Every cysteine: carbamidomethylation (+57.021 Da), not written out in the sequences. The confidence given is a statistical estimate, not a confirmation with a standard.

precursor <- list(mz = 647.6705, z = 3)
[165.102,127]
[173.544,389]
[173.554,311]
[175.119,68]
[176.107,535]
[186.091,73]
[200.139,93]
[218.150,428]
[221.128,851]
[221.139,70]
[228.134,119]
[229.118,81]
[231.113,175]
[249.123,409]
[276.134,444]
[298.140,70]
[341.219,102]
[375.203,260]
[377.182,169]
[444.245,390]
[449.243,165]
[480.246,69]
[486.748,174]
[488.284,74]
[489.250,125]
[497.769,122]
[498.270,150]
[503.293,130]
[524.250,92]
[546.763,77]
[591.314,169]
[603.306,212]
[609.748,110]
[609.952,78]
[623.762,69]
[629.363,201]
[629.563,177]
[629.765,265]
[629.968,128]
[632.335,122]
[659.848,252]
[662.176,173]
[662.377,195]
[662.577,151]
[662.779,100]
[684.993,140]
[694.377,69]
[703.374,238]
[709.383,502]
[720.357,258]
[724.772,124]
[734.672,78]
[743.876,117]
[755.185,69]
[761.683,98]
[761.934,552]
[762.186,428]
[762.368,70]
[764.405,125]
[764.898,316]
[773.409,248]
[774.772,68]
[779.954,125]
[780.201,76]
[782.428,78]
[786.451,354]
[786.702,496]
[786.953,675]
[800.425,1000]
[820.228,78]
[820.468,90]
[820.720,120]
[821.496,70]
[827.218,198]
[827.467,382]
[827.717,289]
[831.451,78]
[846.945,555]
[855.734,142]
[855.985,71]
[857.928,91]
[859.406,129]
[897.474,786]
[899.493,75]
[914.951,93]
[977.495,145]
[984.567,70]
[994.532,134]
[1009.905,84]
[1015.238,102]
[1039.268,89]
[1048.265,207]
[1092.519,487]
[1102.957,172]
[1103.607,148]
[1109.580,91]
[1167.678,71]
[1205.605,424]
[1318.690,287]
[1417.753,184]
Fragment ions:
mz,ion
218.150,y2 +AK
444.245,y4 +PE
591.314,y5 +F
720.357,y6 +E
977.495,y8 +EK
489.250,y8++
1092.519,y9 +D
546.763,y9++
1205.605,y10 +I
603.306,y10++
1318.690,y11 +L
659.848,y11++
1417.753,y12 +V
709.383,y12++
773.409,y13++ +Q
846.945,y14++ +F
897.474,y15++ +T
249.123,b2 +FT
524.250,b4 +FQ
200.139,y2-H2O
480.246,y8-H2O++
764.405,y13-H2O++
764.898,y13-NH3++
231.113,b2-H2O
221.128,a2
298.140,int. PEA
341.219,int. QVL
375.203,int. FQV
377.182,int. TFQ
488.284,int. FQVL
Peptide matches:
1) FTFQVLIDEKEFPEAK - 99%
Mass error: -1.8 ppm; Organism: Mus musculus; Precursor neutral mass: 1939.990 Da; Residues whose order the peaks leave open: E9-K10, P13-E14, A15-K16

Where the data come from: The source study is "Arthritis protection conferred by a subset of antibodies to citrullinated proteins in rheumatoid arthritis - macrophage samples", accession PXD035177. The sample was obtained from Mus musculus. Experimental condition: material: macrophage protein extract; treatment: LPS stimulation overnight; dose: 500 ng/ml LPS; extract: immunoprecipitation with biotinylated monoclonal antibody. The peptides come from proteins digested with trypsin. The instrument was Orbitrap Fusion Lumos, and the fragmentation method was HCD.